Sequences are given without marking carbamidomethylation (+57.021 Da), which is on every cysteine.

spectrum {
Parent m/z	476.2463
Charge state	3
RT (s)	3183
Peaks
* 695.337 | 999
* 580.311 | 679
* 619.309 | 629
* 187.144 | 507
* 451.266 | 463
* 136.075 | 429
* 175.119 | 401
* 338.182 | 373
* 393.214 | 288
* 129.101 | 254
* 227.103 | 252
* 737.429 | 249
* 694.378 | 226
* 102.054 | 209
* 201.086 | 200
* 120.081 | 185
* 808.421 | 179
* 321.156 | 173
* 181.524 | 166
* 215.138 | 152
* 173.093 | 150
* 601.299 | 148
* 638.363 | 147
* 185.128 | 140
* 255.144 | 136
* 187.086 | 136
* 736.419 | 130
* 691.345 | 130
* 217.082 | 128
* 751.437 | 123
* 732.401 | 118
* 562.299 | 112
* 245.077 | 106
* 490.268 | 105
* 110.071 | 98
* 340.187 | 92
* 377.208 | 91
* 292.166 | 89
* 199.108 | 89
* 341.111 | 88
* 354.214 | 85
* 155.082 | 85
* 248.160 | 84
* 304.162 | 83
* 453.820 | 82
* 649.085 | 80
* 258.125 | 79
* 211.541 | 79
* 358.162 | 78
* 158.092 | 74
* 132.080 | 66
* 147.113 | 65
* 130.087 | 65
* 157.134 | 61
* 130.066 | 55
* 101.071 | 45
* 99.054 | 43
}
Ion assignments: 175.119 y1 +R, 338.182 y2 +Y, 451.266 y3 +L, 580.311 y4 +E, 695.337 y5 +D, 808.421 y6 +I, 292.166 b2 +KY, 393.214 b3 +T, 490.268 b4 +P, 619.309 b5 +E, 158.092 y1-17, 321.156 y2-17, 562.299 y4-18, 601.299 b5-18, 199.108 internal-TP, 217.082 internal-DE-28, 227.103 internal-PE, 245.077 internal-DE, 340.187 internal-PEI, 358.162 internal-EID, 102.054 imm(E), 136.075 imm(Y)
Potential peptides: {"KYTPEIDELYR": "99%"}
Modifications: none | Chemical formula: C65H99N15O21 | Error: +2.2 ppm | Matched intensity: 58% | Backbone bonds with an ion: 9 of 10 | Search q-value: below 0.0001 | Organism: Toxoplasma gondii | Neutral mass: 1425.717 Da | Order taken from the database: K1-Y2

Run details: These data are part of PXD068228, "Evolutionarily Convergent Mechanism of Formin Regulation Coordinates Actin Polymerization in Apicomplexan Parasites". Sample origin: Toxoplasma gondii ME49. Sample details: strain: ME49; extract: in-gel tryptic digest. Cleaved with trypsin. Run on Orbitrap Eclipse.